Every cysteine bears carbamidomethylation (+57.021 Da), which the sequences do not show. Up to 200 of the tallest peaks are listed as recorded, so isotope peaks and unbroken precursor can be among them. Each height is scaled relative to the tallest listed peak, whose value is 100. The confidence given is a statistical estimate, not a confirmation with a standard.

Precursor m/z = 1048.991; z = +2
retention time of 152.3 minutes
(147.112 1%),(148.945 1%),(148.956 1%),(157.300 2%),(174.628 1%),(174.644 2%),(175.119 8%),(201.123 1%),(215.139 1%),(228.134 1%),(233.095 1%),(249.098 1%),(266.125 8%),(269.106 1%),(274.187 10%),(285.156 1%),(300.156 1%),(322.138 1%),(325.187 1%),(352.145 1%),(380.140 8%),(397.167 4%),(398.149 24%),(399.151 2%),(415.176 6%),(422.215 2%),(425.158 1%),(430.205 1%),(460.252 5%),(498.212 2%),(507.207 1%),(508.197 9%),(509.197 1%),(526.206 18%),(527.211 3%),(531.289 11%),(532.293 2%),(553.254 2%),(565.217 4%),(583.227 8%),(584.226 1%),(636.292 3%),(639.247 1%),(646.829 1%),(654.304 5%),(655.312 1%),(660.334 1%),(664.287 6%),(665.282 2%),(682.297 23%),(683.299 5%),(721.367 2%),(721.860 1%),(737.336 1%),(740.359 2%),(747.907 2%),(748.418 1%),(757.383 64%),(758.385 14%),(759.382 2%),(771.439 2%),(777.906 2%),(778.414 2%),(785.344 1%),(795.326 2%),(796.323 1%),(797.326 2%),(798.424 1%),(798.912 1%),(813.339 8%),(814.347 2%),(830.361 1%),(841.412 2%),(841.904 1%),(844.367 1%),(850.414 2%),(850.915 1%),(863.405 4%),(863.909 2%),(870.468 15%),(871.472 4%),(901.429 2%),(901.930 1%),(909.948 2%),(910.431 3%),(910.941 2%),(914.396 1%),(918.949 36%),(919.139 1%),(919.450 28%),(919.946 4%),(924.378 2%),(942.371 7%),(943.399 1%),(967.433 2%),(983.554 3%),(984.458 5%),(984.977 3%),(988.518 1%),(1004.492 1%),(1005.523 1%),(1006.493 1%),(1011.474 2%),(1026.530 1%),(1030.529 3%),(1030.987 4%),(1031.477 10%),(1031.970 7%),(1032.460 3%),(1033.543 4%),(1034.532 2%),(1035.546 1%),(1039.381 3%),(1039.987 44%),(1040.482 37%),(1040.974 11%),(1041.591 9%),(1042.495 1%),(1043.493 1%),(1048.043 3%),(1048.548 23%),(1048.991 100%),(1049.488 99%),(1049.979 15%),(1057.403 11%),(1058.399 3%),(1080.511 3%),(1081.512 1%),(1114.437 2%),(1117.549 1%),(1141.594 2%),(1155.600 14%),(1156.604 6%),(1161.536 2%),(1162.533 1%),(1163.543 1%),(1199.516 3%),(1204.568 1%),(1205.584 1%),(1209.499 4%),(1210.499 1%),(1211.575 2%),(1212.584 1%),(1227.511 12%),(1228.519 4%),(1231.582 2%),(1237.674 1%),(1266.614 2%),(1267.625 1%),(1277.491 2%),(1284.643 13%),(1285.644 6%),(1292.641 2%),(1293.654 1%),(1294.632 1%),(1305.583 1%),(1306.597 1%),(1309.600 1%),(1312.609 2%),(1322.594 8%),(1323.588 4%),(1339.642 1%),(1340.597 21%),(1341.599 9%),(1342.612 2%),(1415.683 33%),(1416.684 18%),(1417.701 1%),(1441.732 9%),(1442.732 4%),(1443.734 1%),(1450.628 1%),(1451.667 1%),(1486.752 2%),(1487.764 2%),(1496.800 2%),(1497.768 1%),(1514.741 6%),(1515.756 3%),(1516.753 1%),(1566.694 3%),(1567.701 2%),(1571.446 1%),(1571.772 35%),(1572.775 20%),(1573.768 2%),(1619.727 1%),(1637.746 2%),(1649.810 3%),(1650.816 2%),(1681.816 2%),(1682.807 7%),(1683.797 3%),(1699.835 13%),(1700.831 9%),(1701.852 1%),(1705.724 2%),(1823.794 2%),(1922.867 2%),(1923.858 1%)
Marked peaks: 175.119 = y1 +R; 274.187 = y2 +V; 460.252 = y4 +GE; 531.289 = y5 +A; 660.334 = y6 +E; 757.383 = y7 +P; 870.468 = y8 +L; 983.554 = y9 +L; 1155.600 = y11 +DG; 1284.643 = y12 +E; 1415.683 = y13 +M; 1514.741 = y14 +V; 1571.772 = y15 +G; 1699.835 = y16 +Q; 850.414 = y16^2; 918.949 = y17^2 +H; 398.149 = b3 +EMH; 526.206 = b4 +Q; 583.227 = b5 +G; 682.297 = b6 +V; 813.339 = b7 +M; 942.371 = b8 +E; 1057.403 = b9 +D; 1114.437 = b10 +G; 1227.511 = b11 +L; 1340.597 = b12 +L; 1566.694 = b14 +PE; 1823.794 = b17 +AGE; 1922.867 = b18 +V; 740.359 = y7-NH3; 1681.816 = y16-H2O; 1682.807 = y16-NH3; 841.412 = y16-H2O^2; 909.948 = y17-H2O^2; 910.431 = y17-NH3^2; 380.140 = b3-H2O; 508.197 = b4-H2O; 565.217 = b5-H2O; 664.287 = b6-H2O; 795.326 = b7-H2O; 924.378 = b8-H2O; 1209.499 = b11-H2O; 1322.594 = b12-H2O; 1619.727 = b15-H2O; 233.095 = a2; 498.212 = a4; 654.304 = a6; 785.344 = a7; 1199.516 = a11; 1312.609 = a12; 1039.987 = p-H2O^2; 1048.991 = p^2; 266.125 = internal-HQ; 269.106 = internal-MH; 285.156 = internal-QGV; 397.167 = internal-MHQ; 422.215 = internal-HQGV; 399.151 = b3 iso1; 509.197 = b4-H2O iso1; 527.211 = b4 iso1; 532.293 = y5 iso1; 584.226 = b5 iso1; 655.312 = a6 iso1; 683.299 = b6 iso1; 758.385 = y7 iso1; 759.382 = y7 iso2; 796.323 = b7-H2O iso1; 814.347 = b7 iso1; 850.915 = y16^2 iso1; 871.472 = y8 iso1; 919.450 = y17^2 iso1; 919.946 = y17^2 iso2; 1040.482 = p-H2O^2 iso1; 1049.488 = p^2 iso1; 1058.399 = b9 iso1; 1156.604 = y11 iso1; 1210.499 = b11-H2O iso1; 1228.519 = b11 iso1; 1285.644 = y12 iso1; 1323.588 = b12-H2O iso1; 1341.599 = b12 iso1; 1342.612 = b12 iso2; 1416.684 = y13 iso1; 1515.756 = y14 iso1; 1516.753 = y14 iso2; 1567.701 = b14 iso1; 1572.775 = y15 iso1; 1573.768 = y15 iso2; 1683.797 = y16-NH3 iso1; 1700.831 = y16 iso1; 1923.858 = b18 iso1
Proposed sequence: EMHQGVMEDGLLPEAGEVR [almost certain, 99%]
Mods: none; Chemical formula: C87H141N25O31S2; Calculated monoisotopic mass: 2095.9667 Da; Matched intensity: 80%; Bonds covered: 16 of 18; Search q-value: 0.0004; Order not fixed by the main ion series: E1-M2, G16-E17

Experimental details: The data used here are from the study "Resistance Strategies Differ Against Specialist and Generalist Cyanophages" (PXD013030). Sample details: organism: Synechococcus; treatment: cyanophage infection. Proteins were subjected to digestion with trypsin. The instrument was Q Exactive, and the fragmentation method was HCD.